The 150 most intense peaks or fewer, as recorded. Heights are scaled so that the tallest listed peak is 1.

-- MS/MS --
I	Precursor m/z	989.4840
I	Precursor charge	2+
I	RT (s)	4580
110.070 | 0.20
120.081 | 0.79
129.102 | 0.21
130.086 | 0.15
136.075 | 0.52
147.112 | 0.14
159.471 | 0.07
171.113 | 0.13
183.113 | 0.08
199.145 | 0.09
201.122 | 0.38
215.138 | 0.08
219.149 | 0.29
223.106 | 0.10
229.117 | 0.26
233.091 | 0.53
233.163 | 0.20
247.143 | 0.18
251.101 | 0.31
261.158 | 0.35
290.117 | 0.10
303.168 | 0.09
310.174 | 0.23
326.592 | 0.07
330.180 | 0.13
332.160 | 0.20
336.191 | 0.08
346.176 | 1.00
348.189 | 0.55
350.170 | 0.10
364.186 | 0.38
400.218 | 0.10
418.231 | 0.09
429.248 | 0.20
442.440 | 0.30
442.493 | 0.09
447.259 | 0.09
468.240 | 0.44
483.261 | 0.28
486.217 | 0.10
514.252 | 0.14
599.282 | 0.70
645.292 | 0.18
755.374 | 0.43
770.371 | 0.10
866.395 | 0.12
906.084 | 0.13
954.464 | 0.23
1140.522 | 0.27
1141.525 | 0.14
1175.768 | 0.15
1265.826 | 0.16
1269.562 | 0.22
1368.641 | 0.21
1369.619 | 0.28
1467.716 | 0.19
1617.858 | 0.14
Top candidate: YSLFVVEDAAQGVMSAYK
Confidence: near certain, 99%
Lower-ranked matches: n/a
PTMs: none | Elemental formula: C90H136N20O28S | Calculated mass: 1976.9554 Da | Explained intensity: 74% | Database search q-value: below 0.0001 | Order not fixed by the main ion series: Y1-S2, D8-A9, A10-Q11, G12-V13, S15-A16
Annotation:
346.176 → b3-H2O+
120.081 → immonium F
599.282 → y5+
348.189 → SLF internal
233.091 → b2-H2O+
136.075 → immonium Y
468.240 → y4+
755.374 → y7+
364.186 → b3+
201.122 → SL internal
261.158 → LF internal
251.101 → b2+
219.149 → FV-CO internal
1140.522 → y11+
229.117 → VE internal
310.174 → y2+
954.464 → y9+
1269.562 → y12+
1368.641 → y13+
129.102 → y1-H2O+
233.163 → LF-CO internal
1467.716 → y14+
247.143 → FV internal
130.086 → y1-NH3+
1141.525 → y11+ 13C
147.112 → y1+
330.180 → SLF-H2O internal
866.395 → y8-NH3+
223.106 → a2+
290.117 → MSA internal
447.259 → SLFV internal
336.191 → a3+
183.113 → SL-H2O internal

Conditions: Conditions of this sample: material: cell pellet. The proteins were cleaved with trypsin. Instrument = Q Exactive.